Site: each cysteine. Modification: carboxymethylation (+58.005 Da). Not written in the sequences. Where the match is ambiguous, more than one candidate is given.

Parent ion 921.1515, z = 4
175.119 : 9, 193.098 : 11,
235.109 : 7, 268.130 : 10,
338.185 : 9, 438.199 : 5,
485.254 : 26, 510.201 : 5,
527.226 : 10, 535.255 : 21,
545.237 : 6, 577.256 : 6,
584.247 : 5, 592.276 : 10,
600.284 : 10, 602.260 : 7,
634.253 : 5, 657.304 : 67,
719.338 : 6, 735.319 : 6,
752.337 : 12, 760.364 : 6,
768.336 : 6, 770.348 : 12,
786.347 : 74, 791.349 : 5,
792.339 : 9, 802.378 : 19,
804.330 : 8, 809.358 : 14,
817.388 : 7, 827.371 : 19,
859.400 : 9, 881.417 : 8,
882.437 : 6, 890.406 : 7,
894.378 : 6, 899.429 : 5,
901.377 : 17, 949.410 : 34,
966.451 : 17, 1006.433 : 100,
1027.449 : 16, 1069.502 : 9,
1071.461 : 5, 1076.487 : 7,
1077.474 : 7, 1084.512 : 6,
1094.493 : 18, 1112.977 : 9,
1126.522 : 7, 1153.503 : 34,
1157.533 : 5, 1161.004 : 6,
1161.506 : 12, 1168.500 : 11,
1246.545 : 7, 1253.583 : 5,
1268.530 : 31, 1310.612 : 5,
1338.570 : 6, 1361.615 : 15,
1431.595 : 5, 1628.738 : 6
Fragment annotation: y1 (175.12); y2 (338.19); y3 (485.25); y4 (600.28); y5 (657.30); y6 (786.35); y7 (949.41); y8 (1006.43); y9 (1153.50); y9²⁺ (577.26); y10 (1268.53); y11 (1431.60); y22²⁺ (1161.00); b6 (545.24); b7 (602.26); b9 (770.35); b10 (827.37); b13 (1094.49); b16 (1361.62); b19 (1628.74); y6-H2O (768.34); b6-H2O (527.23); b7-H2O (584.25); b9-H2O (752.34); b10-H2O (809.36); b13-H2O (1076.49); b13-NH3 (1077.47); GPP(ox) internal (268.13); P(ox)GPP(ox)G internal (438.20); PP(ox)GPP(ox)G internal (535.26); y22²⁺ iso1 (1161.51)
Top candidate: GSQGSQGPAGPP(ox)GPP(ox)GPP(ox)GPP(ox)GPSGGGYDFGYEGDFYR
Match probability: 35%
Competing matches: anything else (65%)
Precursor neutral mass: 3680.577 Da

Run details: The sample comes from Sus scrofa. Conditions of this sample: material: vocal fold; treatment: decellularized. Enzyme used for proteolysis: trypsin. Instrument of acquisition: Orbitrap Fusion.